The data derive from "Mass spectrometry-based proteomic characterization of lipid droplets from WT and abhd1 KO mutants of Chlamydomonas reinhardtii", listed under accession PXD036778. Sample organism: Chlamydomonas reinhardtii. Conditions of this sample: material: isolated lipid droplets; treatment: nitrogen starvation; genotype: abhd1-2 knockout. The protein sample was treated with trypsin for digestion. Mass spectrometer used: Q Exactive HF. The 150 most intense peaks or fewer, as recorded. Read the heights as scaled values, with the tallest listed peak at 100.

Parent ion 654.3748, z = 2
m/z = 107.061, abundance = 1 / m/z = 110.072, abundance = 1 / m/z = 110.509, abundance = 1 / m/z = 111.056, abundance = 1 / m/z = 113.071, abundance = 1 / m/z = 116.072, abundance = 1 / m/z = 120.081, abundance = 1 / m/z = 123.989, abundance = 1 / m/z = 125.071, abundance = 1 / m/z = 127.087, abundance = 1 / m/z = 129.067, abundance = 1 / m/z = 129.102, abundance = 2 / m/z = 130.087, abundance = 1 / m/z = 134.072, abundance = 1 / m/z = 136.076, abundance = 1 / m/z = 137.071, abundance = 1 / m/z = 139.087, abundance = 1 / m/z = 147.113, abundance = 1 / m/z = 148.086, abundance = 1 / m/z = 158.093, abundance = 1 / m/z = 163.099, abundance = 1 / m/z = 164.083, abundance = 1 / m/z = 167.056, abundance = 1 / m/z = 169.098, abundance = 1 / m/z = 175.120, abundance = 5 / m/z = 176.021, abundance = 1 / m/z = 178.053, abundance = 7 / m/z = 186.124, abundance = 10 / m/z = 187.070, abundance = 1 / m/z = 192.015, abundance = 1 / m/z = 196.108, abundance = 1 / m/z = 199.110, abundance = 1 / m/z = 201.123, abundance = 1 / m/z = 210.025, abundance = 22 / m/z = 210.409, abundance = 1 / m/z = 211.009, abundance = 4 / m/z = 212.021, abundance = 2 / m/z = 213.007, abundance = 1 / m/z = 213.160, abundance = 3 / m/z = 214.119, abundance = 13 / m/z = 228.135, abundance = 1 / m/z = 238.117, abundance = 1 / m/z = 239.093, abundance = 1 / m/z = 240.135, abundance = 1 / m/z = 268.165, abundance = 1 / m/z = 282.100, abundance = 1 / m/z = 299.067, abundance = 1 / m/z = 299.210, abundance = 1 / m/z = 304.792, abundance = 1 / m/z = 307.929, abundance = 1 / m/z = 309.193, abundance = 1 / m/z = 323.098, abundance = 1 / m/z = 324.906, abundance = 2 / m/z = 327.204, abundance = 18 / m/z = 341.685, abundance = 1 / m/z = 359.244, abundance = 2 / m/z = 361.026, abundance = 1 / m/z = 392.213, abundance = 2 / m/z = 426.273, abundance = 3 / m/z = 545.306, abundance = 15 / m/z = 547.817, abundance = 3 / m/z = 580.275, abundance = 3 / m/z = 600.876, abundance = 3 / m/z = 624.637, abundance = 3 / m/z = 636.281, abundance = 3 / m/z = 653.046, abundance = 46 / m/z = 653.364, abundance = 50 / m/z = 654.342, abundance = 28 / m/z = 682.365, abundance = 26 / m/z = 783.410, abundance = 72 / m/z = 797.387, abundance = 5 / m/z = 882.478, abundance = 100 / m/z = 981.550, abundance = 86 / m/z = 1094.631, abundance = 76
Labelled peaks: 175.120 = y1, 359.244 = y3, 545.306 = y5, 682.365 = y6, 341.685 = y6 2+, 783.410 = y7, 392.213 = y7 2+, 882.478 = y8, 981.550 = y9, 1094.631 = y10, 547.817 = y10 2+, 214.119 = b2, 327.204 = b3, 426.273 = b4, 158.093 = y1-NH3, 196.108 = b2-H2O, 309.193 = b3-H2O, 186.124 = a2, 299.210 = a3, 187.070 = int. GE, 201.123 = int. VT, 213.160 = int. VL, 110.072 = imm H
Call: NVLVVTHGEALR
Estimated confidence: very high, 99%
Mods: none; Molecular formula: C57H98N18O17; Backbone bonds with an ion: 8 of 11; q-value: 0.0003; Source protein: Phosphoglycerate mutase-like protein (CHLRE_03g165900v5, A0A2K3DWR3); Residues: 231-242; Taxon: Chlamydomonas reinhardtii; Precursor neutral mass: 1306.735 Da